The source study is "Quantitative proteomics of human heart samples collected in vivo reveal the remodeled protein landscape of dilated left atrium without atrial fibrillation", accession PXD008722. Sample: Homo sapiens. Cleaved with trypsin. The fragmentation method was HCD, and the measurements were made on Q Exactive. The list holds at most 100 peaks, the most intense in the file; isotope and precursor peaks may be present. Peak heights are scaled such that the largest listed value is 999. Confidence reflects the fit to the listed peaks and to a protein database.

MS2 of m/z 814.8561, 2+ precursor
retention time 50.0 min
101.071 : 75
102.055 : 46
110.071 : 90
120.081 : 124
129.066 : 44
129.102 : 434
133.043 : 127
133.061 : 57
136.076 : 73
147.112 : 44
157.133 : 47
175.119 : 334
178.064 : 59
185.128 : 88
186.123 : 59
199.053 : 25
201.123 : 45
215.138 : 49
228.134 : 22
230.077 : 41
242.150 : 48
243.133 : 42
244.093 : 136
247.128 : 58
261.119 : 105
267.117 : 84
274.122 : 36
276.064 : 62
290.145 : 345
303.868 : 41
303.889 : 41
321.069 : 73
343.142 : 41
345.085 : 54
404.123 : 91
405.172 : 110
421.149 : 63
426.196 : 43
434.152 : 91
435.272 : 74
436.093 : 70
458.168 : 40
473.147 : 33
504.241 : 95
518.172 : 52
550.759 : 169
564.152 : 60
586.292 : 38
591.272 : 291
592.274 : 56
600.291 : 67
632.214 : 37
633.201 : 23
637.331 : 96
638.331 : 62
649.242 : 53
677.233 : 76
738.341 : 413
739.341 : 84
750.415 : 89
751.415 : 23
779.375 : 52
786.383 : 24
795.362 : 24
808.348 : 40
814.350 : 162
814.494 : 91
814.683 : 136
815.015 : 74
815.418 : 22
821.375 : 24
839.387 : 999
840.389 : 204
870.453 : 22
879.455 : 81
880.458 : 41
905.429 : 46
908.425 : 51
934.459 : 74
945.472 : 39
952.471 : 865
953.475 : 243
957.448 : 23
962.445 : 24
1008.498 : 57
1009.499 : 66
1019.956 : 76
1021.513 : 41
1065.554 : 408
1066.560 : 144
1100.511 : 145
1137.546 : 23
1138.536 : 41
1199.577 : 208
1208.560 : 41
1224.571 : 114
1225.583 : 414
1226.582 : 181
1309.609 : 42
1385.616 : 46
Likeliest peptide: GADC(cam)C(cam)LLTFSVDDR (high, 99%)
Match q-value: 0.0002
From protein: Ras-related protein Rab-9B (RAB9B, Q9NP90)
Residues: 79-92
Organism: Homo sapiens
Annotated peaks: 101.071 is a2; 120.081 is Imm-F; 129.066 is b2; 133.043 is Imm-C(cam); 175.119 is y1; 215.138 is LT internal; 244.093 is b3; 274.122 is C(cam)L internal; 276.064 is DC(cam) internal; 290.145 is y2; 321.069 is C(cam)C(cam) internal; 404.123 is b4; 405.172 is y3; 434.152 is C(cam)C(cam)L internal; 436.093 is DC(cam)C(cam) internal; 504.241 is y4; 564.152 is b5; 591.272 is y5; 592.274 is y5 isotope; 649.242 is a6; 677.233 is b6; 738.341 is y6; 739.341 is y6 isotope; 821.375 is y7-H2O; 839.387 is y7; 840.389 is y7 isotope; 934.459 is y8-H2O; 952.471 is y8; 953.475 is y8 isotope; 1065.554 is y9; 1066.560 is y9 isotope; 1208.560 is y10-NH3; 1225.583 is y10; 1226.582 is y10 isotope; 1385.616 is y11